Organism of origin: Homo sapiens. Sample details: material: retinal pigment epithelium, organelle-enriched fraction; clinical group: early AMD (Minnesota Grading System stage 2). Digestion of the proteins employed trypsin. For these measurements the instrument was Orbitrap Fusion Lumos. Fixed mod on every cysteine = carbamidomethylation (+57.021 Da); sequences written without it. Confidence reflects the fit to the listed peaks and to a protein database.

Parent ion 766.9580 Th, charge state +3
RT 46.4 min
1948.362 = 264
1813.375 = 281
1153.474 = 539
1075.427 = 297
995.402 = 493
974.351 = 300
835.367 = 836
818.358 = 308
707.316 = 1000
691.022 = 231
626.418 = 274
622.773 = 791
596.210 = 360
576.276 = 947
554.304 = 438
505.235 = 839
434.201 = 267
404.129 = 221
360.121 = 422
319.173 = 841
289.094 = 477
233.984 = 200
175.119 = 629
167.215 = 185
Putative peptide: QCSGYCENFGTCQMAADGSR
Confidence: 99%
Formula: C89H135N29O35S4 | Calculated mass: 2297.8558 Da | Share of listed intensity explained: 66% | Bonds covered: 11 of 19 | Precursor neutral mass: 2297.852 Da | Residues whose order the peaks leave open: Q1-C2, S3-Y5, C6-F9, G10-T11, G18-S19
Annotation: 175.119: y1, 289.094: b2, 319.173: y3, 434.201: y4, 505.235: y5, 576.276: y6, 596.210: b5, 707.316: y7, 818.358: y8-NH3, 835.367: y8, 995.402: y9, 1153.474: y11